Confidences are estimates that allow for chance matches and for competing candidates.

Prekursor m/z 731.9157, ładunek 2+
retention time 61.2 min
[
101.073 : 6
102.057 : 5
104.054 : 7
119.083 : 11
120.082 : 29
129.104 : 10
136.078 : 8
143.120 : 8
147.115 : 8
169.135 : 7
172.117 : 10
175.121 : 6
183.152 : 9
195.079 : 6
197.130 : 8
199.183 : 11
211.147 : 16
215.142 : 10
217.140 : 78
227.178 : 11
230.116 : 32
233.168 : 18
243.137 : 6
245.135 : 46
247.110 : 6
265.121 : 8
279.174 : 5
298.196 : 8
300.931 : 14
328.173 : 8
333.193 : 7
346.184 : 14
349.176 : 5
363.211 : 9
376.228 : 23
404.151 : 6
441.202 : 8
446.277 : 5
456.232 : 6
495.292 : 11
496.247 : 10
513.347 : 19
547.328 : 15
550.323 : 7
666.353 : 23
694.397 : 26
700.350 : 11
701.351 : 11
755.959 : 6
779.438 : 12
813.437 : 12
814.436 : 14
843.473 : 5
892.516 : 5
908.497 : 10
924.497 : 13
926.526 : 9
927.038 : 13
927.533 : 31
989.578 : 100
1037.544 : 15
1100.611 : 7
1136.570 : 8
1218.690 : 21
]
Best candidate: MITQPLIGLFSDK 0.99
Molecular formula: C67H111N15O19S; Precursor error: +18.2 ppm; Observed mass: 1461.817 Da; Order not shown by the fragments: M1-I2, G8-L9, S11-D12
Ion assignments:
[
101.073 : 6 (imm Q)
102.057 : 5 (unassigned)
104.054 : 7 (imm M)
119.083 : 11 (unassigned)
120.082 : 29 (imm F)
129.104 : 10 (y1-H2O)
136.078 : 8 (unassigned)
143.120 : 8 (unassigned)
147.115 : 8 (y1)
169.135 : 7 (unassigned)
172.117 : 10 (unassigned)
175.121 : 6 (unassigned)
183.152 : 9 (internal-PL-CO)
195.079 : 6 (unassigned)
197.130 : 8 (internal-IT-H2O)
199.183 : 11 (internal-LI-CO)
211.147 : 16 (internal-PL)
215.142 : 10 (internal-IT)
217.140 : 78 (a2)
227.178 : 11 (internal-LI)
230.116 : 32 (internal-TQ)
233.168 : 18 (unassigned)
243.137 : 6 (unassigned)
245.135 : 46 (b2)
247.110 : 6 (unassigned)
265.121 : 8 (unassigned)
279.174 : 5 (unassigned)
298.196 : 8 (unassigned)
300.931 : 14 (unassigned)
328.173 : 8 (b3-H2O)
333.193 : 7 (unassigned)
346.184 : 14 (b3)
349.176 : 5 (y3)
363.211 : 9 (unassigned)
376.228 : 23 (unassigned)
404.151 : 6 (unassigned)
441.202 : 8 (unassigned)
446.277 : 5 (unassigned)
456.232 : 6 (b4-H2O)
495.292 : 11 (y9^2)
496.247 : 10 (y4)
513.347 : 19 (unassigned)
547.328 : 15 (unassigned)
550.323 : 7 (unassigned)
666.353 : 23 (y6)
694.397 : 26 (unassigned)
700.350 : 11 (unassigned)
701.351 : 11 (unassigned)
755.959 : 6 (unassigned)
779.438 : 12 (y7)
813.437 : 12 (unassigned)
814.436 : 14 (unassigned)
843.473 : 5 (unassigned)
892.516 : 5 (y8)
908.497 : 10 (unassigned)
924.497 : 13 (unassigned)
926.526 : 9 (unassigned)
927.038 : 13 (unassigned)
927.533 : 31 (unassigned)
989.578 : 100 (y9)
1037.544 : 15 (unassigned)
1100.611 : 7 (y10-NH3)
1136.570 : 8 (unassigned)
1218.690 : 21 (y11)
]

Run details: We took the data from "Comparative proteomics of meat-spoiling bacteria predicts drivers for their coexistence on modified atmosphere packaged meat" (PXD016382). Experimental condition: material: bacterial cells; medium: meat simulation medium; time: exponential growth phase. Protein digestion was performed with trypsin. Mass spectrometer: Q Exactive HF-X. Fragmentation method: HCD.